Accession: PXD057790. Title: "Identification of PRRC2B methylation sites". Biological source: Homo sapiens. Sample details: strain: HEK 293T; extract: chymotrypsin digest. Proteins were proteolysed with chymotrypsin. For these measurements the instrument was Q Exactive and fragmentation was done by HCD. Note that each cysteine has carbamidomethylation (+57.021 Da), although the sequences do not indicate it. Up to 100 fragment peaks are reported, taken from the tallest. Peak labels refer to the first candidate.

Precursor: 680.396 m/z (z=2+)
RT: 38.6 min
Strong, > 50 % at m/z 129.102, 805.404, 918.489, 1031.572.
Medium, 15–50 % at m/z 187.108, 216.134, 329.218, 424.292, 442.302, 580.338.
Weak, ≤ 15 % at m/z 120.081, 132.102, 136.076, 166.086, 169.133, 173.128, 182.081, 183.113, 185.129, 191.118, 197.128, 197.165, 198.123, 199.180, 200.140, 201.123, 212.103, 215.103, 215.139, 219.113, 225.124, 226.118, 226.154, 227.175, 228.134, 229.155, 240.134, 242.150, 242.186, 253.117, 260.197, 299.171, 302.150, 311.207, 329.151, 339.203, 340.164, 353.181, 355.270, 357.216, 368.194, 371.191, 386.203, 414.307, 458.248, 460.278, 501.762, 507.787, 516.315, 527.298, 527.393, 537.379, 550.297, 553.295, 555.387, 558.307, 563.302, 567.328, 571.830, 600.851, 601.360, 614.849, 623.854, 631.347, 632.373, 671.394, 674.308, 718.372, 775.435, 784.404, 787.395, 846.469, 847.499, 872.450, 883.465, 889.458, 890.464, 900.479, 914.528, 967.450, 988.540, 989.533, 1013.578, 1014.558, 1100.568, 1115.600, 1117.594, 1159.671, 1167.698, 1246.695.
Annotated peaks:
132.10  y1 +L
516.32  y4 +RDL
631.35  y5 +D
718.37  y6 +S
805.40  y7 +S
918.49  y8 +I
1031.57  y9 +I
1159.67  y10 +K
580.34  y10(2+)
1246.70  y11 +S
623.85  y11(2+)
201.12  b2 +IS
329.22  b3 +K
442.30  b4 +I
555.39  b5 +I
1115.60  b10
558.31  b10(2+)
614.85  b11(2+) +L
227.18  y2-H2O
787.40  y7-H2O
900.48  y8-H2O
571.83  y10-NH3(2+)
183.11  b2-H2O
311.21  b3-H2O
424.29  b4-H2O
537.38  b5-H2O
173.13  a2
414.31  a4
527.39  a5
671.39  precursor-H2O(2+)
198.12  int. SK-H2O
216.13  int. SK
242.19  int. KI
355.27  int. KII
Proposed sequence: ISKIISSDRDLL
Assignment confidence: confident
PTMs: none
Monoisotopic mass: 1358.7769 Da
Backbone bonds with an ion: 10 of 11
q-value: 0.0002
Protein match: X-ray repair cross-complementing protein 6 (XRCC6, P12956)
Location: 72-83
Organism: Homo sapiens
Probable co-eluting peptide: DVNMKPVVQEPNQKVPVNELKVKMKPKPW, charge 5, m/z 680.78; its peaks: b2 215.10, y2 302.15, y4 527.30, b7 784.40, b8 883.47, y7 914.53